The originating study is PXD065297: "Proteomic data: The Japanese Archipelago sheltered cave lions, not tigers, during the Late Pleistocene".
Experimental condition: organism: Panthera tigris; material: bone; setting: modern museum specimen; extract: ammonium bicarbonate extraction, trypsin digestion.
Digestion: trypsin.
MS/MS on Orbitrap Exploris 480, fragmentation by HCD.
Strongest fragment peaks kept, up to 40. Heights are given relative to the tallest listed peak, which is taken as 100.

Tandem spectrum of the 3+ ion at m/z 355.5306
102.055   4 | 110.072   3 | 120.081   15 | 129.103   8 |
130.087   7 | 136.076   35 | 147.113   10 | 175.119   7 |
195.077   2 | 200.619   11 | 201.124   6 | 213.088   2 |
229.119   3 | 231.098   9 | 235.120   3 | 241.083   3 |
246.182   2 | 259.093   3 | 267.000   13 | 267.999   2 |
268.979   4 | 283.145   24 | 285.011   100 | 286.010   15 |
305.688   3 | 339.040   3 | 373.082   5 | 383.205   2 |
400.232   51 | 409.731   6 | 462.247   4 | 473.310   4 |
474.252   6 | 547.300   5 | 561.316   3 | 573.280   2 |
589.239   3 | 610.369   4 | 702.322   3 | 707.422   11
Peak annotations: 147.113 = y_1; 246.182 = y_2; 473.310 = y_4; 610.369 = y_5; 305.688 = y_5++; 707.422 = y_6; 229.119 = b_2; 129.103 = y_1-H2O; 130.087 = y_1-NH3; 409.731 = y_7-H2O++; 474.252 = y_8-H2O++; 201.124 = a_2; 102.055 = E immonium; 110.072 = H immonium
Best match: VEEPHNLVK (0.99)
PTMs: none; Elemental formula: C47H77N13O15; Theoretical neutral mass: 1063.5662 Da; Explained intensity: 19%; Bond coverage: 6 of 8; Measured neutral mass: 1063.570 Da; Order not shown by the fragments: V1-E2, N6-L7